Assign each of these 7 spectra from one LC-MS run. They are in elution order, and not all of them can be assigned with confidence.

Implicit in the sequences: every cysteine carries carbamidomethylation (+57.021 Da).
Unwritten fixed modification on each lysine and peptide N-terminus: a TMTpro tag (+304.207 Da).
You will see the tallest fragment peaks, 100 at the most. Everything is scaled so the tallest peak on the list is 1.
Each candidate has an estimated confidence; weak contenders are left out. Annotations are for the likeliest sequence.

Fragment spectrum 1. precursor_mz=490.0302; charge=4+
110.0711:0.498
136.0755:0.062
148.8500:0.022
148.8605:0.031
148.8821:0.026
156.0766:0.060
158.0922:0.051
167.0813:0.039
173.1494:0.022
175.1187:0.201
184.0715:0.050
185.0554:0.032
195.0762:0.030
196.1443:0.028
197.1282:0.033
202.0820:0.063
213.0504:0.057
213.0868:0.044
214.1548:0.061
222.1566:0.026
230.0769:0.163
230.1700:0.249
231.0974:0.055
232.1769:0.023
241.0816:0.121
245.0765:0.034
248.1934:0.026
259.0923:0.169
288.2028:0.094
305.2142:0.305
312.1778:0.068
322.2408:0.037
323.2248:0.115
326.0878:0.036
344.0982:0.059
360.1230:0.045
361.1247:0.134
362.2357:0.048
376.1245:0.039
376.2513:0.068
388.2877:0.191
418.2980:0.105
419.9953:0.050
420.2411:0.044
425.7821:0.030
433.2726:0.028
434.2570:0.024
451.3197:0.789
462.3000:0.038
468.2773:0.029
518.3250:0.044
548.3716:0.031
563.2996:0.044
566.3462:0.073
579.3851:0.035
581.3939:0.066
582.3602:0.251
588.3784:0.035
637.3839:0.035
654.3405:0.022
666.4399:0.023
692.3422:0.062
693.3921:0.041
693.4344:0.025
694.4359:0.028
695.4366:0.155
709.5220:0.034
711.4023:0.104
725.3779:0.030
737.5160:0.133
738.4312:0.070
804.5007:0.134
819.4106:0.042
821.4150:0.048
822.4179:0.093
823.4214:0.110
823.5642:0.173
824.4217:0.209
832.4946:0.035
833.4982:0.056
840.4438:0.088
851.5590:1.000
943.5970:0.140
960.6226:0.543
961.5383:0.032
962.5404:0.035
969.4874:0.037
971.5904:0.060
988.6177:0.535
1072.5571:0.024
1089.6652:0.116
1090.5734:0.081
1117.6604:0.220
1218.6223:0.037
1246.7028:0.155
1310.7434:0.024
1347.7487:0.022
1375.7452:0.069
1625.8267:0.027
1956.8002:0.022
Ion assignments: 451.3197 -> y1 | 582.3602 -> y2 | 711.4023 -> y3 | 840.4438 -> y4 | 969.4874 -> y5 | 737.5160 -> b1 | 851.5590 -> b2 | 988.6177 -> b3 | 1117.6604 -> b4 | 1246.7028 -> b5 | 1375.7452 -> b6 | 693.3921 -> y3-18 | 823.4214 -> y4-17 | 971.5904 -> b3-17 | 709.5220 -> a1 | 823.5642 -> a2 | 960.6226 -> a3 | 1089.6652 -> a4 | 1347.7487 -> a6 | 231.0974 -> int(EE-28) | 241.0816 -> int(EE-18) | 259.0923 -> int(EE) | 110.0711 -> H immonium | 305.2142 -> tag ion
ID: KNHEEEMK (99%)
Measured neutral mass: 1956.092 Da

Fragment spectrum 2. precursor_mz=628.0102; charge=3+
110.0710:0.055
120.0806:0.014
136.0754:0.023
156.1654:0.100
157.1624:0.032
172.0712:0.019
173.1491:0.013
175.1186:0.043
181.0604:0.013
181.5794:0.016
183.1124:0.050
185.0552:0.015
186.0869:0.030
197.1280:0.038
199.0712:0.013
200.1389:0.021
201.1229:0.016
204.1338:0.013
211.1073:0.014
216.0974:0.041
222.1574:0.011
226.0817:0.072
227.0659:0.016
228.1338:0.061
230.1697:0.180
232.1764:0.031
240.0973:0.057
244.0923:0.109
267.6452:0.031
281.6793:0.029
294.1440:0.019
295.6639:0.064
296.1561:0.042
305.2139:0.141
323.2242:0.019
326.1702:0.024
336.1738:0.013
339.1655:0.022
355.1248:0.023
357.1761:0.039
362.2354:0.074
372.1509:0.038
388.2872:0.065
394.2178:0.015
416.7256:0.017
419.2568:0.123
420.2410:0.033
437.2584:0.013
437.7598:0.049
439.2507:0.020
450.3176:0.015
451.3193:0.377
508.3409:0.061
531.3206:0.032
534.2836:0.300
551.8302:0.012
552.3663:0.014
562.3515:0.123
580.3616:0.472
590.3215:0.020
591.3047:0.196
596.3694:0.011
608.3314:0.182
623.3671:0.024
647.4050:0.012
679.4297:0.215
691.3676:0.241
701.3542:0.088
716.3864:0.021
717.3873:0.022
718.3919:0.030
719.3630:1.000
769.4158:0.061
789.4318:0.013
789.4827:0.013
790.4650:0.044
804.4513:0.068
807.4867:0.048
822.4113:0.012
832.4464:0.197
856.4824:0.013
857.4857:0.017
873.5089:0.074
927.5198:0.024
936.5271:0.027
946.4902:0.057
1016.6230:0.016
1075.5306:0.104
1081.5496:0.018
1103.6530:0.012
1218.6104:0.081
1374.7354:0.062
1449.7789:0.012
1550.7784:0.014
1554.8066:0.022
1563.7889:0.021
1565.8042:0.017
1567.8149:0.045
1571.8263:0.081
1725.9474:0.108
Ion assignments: 451.3193 -> y1 | 580.3616 -> y2 | 679.4297 -> y3 | 807.4867 -> y4 | 936.5271 -> y5 | 362.2354 -> b1 | 419.2568 -> b2 | 534.2836 -> b3 | 591.3047 -> b4 | 719.3630 -> b5 | 832.4464 -> b6 | 946.4902 -> b7 | 1075.5306 -> b8 | 562.3515 -> y2-18 | 281.6793 -> y2-18^2 | 789.4827 -> y4-18 | 790.4650 -> y4-17 | 701.3542 -> b5-18 | 691.3676 -> a5 | 804.4513 -> a6 | 186.0869 -> int(GQ) | 200.1389 -> int(IN-28) | 216.0974 -> int(NE-28) | 226.0817 -> int(NE-18) | 228.1338 -> int(IN) | 244.0923 -> int(NE) | 339.1655 -> int(INE-18) | 357.1761 -> int(INE) | 372.1509 -> int(NEQ) | 305.2139 -> tag ion
ID: GGDGQINEQVEK (99%)
Measured neutral mass: 1881.009 Da

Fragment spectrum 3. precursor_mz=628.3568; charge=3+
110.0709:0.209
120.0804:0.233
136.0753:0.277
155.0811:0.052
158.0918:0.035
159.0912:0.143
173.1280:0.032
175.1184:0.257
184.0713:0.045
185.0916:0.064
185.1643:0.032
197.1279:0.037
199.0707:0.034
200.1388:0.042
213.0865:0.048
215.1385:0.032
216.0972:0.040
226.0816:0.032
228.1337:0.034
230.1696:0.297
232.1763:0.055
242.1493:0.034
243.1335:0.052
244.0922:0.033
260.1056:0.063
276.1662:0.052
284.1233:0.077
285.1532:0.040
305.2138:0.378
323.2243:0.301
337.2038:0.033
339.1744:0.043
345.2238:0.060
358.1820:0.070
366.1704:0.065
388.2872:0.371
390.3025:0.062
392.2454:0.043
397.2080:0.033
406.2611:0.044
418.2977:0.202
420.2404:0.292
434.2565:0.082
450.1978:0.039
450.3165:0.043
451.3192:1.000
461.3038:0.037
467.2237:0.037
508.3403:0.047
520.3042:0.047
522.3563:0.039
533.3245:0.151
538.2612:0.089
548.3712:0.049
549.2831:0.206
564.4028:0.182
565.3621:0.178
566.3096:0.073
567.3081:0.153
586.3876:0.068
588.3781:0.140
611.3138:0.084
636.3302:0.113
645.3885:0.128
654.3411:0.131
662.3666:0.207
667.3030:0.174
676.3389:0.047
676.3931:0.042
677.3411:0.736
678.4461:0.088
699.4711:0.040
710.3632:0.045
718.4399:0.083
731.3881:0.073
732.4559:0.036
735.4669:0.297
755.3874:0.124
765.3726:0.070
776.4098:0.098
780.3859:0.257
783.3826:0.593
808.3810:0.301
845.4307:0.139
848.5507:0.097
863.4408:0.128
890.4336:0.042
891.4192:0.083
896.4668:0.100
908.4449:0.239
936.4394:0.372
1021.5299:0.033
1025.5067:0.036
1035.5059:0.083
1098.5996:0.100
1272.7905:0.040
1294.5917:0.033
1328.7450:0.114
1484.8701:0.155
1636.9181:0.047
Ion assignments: 451.3192 -> y1 | 564.4028 -> y2 | 678.4461 -> y3 | 735.4669 -> y4 | 848.5507 -> y5 | 434.2565 -> b1 | 549.2831 -> b2 | 677.3411 -> b3 | 808.3810 -> b4 | 936.4394 -> b5 | 1035.5059 -> b6 | 718.4399 -> y4-17 | 406.2611 -> a1 | 780.3859 -> a4 | 908.4449 -> a5 | 285.1532 -> int(IGN) | 305.2138 -> tag ion
ID: EDQMQVIGNLK (99%)
Measured neutral mass: 1882.049 Da

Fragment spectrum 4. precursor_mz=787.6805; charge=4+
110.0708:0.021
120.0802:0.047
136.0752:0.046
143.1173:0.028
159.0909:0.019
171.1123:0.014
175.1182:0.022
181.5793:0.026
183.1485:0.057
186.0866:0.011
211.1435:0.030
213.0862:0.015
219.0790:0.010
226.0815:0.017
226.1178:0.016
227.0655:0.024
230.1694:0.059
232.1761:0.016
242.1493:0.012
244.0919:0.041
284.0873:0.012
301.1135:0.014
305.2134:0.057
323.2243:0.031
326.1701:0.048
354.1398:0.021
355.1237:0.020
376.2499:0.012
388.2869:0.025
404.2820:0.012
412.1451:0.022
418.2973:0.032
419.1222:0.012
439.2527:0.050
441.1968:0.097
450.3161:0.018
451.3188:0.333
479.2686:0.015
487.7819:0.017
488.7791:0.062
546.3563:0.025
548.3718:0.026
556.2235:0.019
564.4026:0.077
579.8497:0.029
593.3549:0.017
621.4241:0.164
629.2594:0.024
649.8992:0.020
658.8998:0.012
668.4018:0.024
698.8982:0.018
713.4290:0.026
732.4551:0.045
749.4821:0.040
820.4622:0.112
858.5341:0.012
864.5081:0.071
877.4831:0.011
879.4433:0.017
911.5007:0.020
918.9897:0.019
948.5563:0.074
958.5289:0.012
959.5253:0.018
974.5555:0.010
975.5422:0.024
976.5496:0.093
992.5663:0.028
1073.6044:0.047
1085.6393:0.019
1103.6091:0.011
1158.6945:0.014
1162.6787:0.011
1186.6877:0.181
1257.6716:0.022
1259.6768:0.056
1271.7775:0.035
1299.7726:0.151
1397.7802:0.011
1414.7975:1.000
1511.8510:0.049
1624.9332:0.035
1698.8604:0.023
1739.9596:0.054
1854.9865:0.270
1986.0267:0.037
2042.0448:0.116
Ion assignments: 451.3188 -> y1 | 564.4026 -> y2 | 621.4241 -> y3 | 749.4821 -> y4 | 864.5081 -> y5 | 992.5663 -> y6 | 1162.6787 -> y8 | 820.4622 -> b4 | 877.4831 -> b5 | 976.5496 -> b6 | 488.7791 -> b6^2 | 1073.6044 -> b7 | 1186.6877 -> b8 | 1299.7726 -> b9 | 1414.7975 -> b10 | 1511.8510 -> b11 | 1624.9332 -> b12 | 1739.9596 -> b13 | 1854.9865 -> b14 | 1986.0267 -> b15 | 732.4551 -> y4-17 | 974.5555 -> y6-18 | 975.5422 -> y6-17 | 487.7819 -> y6-18^2 | 959.5253 -> b6-17 | 1397.7802 -> b10-17 | 698.8982 -> b10-18^2 | 918.9897 -> b14-18^2 | 948.5563 -> a6 | 1158.6945 -> a8 | 1271.7775 -> a9 | 143.1173 -> int(GI-28) | 171.1123 -> int(GI) | 183.1485 -> int(PL-28) | 186.0866 -> int(QG) | 211.1435 -> int(PL) | 213.0862 -> int(PD) | 242.1493 -> int(IQ) | 244.0919 -> int(QD) | 301.1135 -> int(DQG) | 326.1701 -> int(LDP) | 419.1222 -> int(DDMG) | 439.2527 -> int(PLLD) | 441.1968 -> int(DPID) | 629.2594 -> int(PIDDMG) | 120.0802 -> F immonium | 305.2134 -> tag ion
ID: RFPDGVPLLDPIDDMGIQDQGLK (99%)
Measured neutral mass: 3146.693 Da

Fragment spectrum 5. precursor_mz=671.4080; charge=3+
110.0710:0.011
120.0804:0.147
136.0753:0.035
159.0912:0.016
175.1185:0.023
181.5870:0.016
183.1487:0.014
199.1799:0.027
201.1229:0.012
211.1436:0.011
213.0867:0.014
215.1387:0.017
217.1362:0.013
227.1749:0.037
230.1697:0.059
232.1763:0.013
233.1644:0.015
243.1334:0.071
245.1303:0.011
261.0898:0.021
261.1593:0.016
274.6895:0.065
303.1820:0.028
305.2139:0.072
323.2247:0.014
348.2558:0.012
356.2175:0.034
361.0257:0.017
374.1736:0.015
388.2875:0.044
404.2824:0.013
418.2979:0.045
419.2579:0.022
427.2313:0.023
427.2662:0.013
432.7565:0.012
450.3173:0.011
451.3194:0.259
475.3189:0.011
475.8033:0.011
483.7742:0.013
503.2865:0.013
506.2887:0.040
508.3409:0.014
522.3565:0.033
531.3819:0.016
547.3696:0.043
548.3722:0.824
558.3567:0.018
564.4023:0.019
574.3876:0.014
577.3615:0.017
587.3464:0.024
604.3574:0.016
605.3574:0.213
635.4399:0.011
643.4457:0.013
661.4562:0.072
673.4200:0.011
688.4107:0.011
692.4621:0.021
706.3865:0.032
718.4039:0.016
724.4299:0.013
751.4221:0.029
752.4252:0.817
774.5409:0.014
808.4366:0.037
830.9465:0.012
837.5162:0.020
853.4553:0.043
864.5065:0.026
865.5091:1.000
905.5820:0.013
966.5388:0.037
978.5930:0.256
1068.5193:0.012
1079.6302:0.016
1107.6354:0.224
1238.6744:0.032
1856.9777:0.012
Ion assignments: 451.3194 -> y1 | 548.3722 -> y2 | 274.6895 -> y2^2 | 661.4562 -> y3 | 774.5409 -> y4 | 905.5820 -> y5 | 419.2579 -> b1 | 506.2887 -> b2 | 605.3574 -> b3 | 752.4252 -> b4 | 865.5091 -> b5 | 978.5930 -> b6 | 1107.6354 -> b7 | 1238.6744 -> b8 | 643.4457 -> y3-18 | 587.3464 -> b3-18 | 577.3615 -> a3 | 724.4299 -> a4 | 837.5162 -> a5 | 183.1487 -> int(LP-28) | 199.1799 -> int(LI-28) | 211.1436 -> int(LP) | 215.1387 -> int(IE-28) | 217.1362 -> int(ML-28) | 227.1749 -> int(LI) | 233.1644 -> int(FL-28) | 243.1334 -> int(IE) | 245.1303 -> int(ML) | 261.0898 -> int(EM) | 261.1593 -> int(FL) | 356.2175 -> int(LIE) | 374.1736 -> int(IEM) | 503.2865 -> int(FLIE) | 120.0804 -> F immonium | 305.2139 -> tag ion
ID: NSVFLIEMLLPK (99%)
Measured neutral mass: 2011.202 Da

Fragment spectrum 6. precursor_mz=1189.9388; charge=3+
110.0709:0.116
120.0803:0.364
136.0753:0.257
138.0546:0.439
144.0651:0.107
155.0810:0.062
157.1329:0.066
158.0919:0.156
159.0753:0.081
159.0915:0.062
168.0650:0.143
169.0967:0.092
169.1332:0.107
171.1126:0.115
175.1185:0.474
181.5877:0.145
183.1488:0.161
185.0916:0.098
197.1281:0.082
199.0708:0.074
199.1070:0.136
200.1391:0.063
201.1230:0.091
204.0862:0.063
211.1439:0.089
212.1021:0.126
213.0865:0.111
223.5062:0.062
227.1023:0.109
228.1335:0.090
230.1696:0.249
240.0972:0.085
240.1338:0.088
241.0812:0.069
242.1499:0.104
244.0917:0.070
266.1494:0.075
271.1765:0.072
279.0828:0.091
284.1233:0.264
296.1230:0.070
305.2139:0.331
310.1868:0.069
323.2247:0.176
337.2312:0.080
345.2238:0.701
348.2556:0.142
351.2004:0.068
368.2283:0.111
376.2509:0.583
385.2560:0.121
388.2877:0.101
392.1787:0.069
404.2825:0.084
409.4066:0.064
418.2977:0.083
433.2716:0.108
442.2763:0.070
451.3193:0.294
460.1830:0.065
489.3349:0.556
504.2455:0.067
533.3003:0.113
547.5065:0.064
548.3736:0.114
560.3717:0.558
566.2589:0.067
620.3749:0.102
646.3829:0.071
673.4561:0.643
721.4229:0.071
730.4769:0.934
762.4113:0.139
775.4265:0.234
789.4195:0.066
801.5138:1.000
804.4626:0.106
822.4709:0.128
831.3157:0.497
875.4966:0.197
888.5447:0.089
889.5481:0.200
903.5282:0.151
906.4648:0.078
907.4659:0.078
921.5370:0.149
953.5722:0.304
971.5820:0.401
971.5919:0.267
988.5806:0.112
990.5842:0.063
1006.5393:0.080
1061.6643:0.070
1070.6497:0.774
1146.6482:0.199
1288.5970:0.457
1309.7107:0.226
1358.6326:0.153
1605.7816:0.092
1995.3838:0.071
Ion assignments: 175.1185 -> y1 | 345.2238 -> y3 | 1358.6326 -> y12 | 376.2509 -> b1 | 489.3349 -> b2 | 560.3717 -> b3 | 673.4561 -> b4 | 730.4769 -> b5 | 801.5138 -> b6 | 888.5447 -> b7 | 158.0919 -> y1-17 | 271.1765 -> y2-17 | 971.5820 -> b8-18 | 1070.6497 -> b9-18 | 348.2556 -> a1 | 155.0810 -> int(PG) | 159.0753 -> int(AS) | 169.0967 -> int(AP) | 171.1126 -> int(LG) | 201.1230 -> int(TV) | 242.1499 -> int(ALG) | 279.0828 -> int(MM(ox)) | 284.1233 -> int(PGE) | 120.0803 -> F immonium | 136.0753 -> Y immonium | 305.2139 -> tag ion
ID: ALALGASTVMM(ox)GSLLAATTEAPGEYFFSDGIR (45%); else ALALGASTVM(ox)MGSLLAATTEAPGEYFFSDGIR (45%)
Measured neutral mass: 3566.795 Da

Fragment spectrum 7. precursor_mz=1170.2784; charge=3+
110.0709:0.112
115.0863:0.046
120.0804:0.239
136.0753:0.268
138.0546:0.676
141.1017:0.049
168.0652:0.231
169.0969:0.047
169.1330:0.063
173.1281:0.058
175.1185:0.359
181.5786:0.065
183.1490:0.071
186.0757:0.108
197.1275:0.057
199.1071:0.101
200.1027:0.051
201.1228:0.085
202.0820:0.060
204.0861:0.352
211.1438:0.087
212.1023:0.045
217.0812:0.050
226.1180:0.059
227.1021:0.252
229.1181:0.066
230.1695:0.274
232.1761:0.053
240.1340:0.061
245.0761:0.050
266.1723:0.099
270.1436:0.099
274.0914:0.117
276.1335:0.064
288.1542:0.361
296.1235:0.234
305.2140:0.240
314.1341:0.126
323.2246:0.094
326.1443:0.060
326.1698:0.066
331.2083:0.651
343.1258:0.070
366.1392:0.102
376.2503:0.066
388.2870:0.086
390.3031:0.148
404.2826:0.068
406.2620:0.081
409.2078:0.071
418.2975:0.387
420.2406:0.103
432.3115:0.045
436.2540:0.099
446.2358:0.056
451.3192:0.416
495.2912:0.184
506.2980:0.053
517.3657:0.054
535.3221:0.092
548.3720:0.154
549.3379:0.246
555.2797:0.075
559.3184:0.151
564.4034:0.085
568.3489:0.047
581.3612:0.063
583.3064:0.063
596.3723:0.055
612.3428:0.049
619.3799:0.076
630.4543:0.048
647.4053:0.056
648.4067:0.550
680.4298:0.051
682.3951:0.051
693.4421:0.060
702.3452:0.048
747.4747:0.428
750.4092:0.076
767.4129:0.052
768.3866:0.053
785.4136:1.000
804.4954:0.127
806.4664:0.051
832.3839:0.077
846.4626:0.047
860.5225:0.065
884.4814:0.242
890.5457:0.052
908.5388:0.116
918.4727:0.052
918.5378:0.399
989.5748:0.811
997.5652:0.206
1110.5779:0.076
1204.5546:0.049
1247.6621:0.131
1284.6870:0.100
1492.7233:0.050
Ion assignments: 175.1185 -> y1 | 331.2083 -> y3 | 446.2358 -> y4 | 559.3184 -> y5 | 785.4136 -> y7 | 884.4814 -> y8 | 997.5652 -> y9 | 1247.6621 -> y11 | 418.2975 -> b1 | 549.3379 -> b2 | 648.4067 -> b3 | 747.4747 -> b4 | 804.4954 -> b5 | 918.5378 -> b6 | 989.5748 -> b7 | 768.3866 -> y7-17 | 1284.6870 -> b10-18 | 390.3031 -> a1 | 890.5457 -> a6 | 141.1017 -> int(AP-28) | 169.0969 -> int(AP) | 169.1330 -> int(VP-28) | 173.1281 -> int(SI-28) | 197.1275 -> int(VP) | 199.1071 -> int(PE-28) | 201.1228 -> int(SI) | 217.0812 -> int(ES) | 227.1021 -> int(PE) | 229.1181 -> int(LD) | 245.0761 -> int(DE) | 276.1335 -> int(QF) | 296.1235 -> int(PES-18) | 314.1341 -> int(PES) | 326.1698 -> int(VPE) | 555.2797 -> int(PESIQ) | 702.3452 -> int(PESIQF) | 120.0804 -> F immonium | 136.0753 -> Y immonium | 305.2140 -> tag ion
ID: LMVVGNAPESIQFVLDEDSYLVPELDGVR (99%)
Measured neutral mass: 3507.813 Da

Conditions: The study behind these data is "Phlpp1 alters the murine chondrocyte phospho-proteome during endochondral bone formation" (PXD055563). The sample comes from Mus musculus. The digestion used trypsin. Instrument used: Orbitrap Fusion Lumos.